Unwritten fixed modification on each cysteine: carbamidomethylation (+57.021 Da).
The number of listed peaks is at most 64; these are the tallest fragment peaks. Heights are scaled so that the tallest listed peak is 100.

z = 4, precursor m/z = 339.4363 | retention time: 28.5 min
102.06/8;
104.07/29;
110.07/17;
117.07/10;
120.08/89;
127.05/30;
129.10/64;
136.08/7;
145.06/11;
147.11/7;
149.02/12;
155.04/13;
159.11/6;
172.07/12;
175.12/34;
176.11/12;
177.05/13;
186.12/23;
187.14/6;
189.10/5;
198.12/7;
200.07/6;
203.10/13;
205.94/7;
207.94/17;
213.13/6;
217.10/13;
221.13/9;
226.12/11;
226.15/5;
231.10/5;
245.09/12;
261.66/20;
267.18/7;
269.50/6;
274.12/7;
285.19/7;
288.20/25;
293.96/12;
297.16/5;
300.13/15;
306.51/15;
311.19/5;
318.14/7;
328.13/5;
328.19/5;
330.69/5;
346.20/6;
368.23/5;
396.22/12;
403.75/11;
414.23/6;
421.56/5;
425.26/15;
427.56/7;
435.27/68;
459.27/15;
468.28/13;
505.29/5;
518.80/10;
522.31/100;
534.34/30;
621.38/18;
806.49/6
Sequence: GNFTEGKVPHIR
Match confidence: 99%
Molecular formula: C60H95N19O17; Share of listed intensity explained: 49%; Bond coverage: 9 of 11; Protein match: Serine/threonine-protein kinase 33 (STK33, Q9BYT3); Location: 94-105; Species: Homo sapiens; Order not shown by the fragments: G1-N2, G6-K7
Fragment matches: 522.31 y4+ | 120.08 Imm-F | 175.12 y1+ | 288.20 y2+ | 186.12 internal-GK | 261.66 y4++ | 621.38 y5+ | 110.07 Imm-H | 459.27 y8-H2O++ | 425.26 y3+ | 155.04 b2-NH3+ | 468.28 y8++ | 203.10 internal-TE-CO | 172.07 b2+ | 403.75 y7++ | 518.80 y9++ | 102.06 Imm-E | 285.19 internal-GKV | 213.13 y3++ | 414.23 internal-EGKV | 346.20 y9+++ | 269.50 y7+++ | 806.49 y7+ | 311.19 y5++ | 505.29 y4-NH3+ | 231.10 internal-TE

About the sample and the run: In terms of species, the sample is from Homo sapiens. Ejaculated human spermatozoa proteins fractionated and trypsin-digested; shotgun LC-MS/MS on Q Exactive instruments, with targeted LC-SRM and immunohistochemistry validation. Sample details: material: ejaculated spermatozoa. Digest: trypsin. Method used for fragmentation: HCD.